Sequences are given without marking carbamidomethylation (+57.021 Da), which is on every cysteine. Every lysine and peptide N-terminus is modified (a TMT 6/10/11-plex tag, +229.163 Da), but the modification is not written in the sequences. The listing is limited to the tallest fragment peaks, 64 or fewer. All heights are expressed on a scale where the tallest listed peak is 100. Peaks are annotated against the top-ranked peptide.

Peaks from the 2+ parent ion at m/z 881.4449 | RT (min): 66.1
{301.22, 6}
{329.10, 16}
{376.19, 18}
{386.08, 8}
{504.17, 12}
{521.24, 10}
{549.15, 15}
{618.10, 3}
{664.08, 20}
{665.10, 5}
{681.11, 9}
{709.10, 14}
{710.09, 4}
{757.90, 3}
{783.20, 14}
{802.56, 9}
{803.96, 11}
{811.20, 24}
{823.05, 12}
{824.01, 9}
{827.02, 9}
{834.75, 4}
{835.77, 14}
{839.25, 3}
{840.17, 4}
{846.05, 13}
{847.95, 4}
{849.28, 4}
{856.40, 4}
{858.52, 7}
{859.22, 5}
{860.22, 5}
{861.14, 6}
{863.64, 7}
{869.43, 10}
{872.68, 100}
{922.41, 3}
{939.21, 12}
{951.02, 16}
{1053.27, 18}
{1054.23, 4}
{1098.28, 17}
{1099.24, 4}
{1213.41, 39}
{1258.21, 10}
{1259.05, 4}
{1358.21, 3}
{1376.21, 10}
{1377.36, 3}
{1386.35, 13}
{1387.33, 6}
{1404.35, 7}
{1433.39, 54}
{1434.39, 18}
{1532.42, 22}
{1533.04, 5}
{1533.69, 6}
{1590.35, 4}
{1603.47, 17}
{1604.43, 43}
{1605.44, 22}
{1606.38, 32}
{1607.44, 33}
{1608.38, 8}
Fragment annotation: y(1) = 376.19, y(2) = 504.17, y(3) = 664.08, y(4) = 811.20, y(5) = 939.21, y(6) = 1053.27, y(7) = 1213.41, y(8) = 1376.21, y(9) = 1433.39, b(1) = 329.10, b(2) = 386.08, b(3) = 549.15, b(4) = 709.10, b(5) = 823.05, b(6) = 951.02, b(7) = 1098.28, b(8) = 1258.21, b(9) = 1386.35, y(5)-NH3 = 922.41, a(3) = 521.24, a(4) = 681.11, precursor-H2O(2+) = 872.68, y(3) M+1 = 665.10, b(4) M+1 = 710.09, y(6) M+1 = 1054.23, b(7) M+1 = 1099.24, b(8) M+1 = 1259.05, y(8) M+1 = 1377.36, b(9) M+1 = 1387.33, y(9) M+1 = 1434.39
Interpretation: VGYCNQFCQK - 99%
Modified residues: only the fixed ones; Explained intensity: 58%; Backbone bonds with an ion: 9 of 9; Organism: Mus musculus; Neutral mass: 1760.875 Da; Order not shown by the fragments: none

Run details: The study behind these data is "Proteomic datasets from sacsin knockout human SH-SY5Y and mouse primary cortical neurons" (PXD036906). Sample origin: Mus musculus. Protein digestion was performed with trypsin. Fragmentation type: CID. Low-resolution MS/MS; allow 0.5 m/z on fragment masses.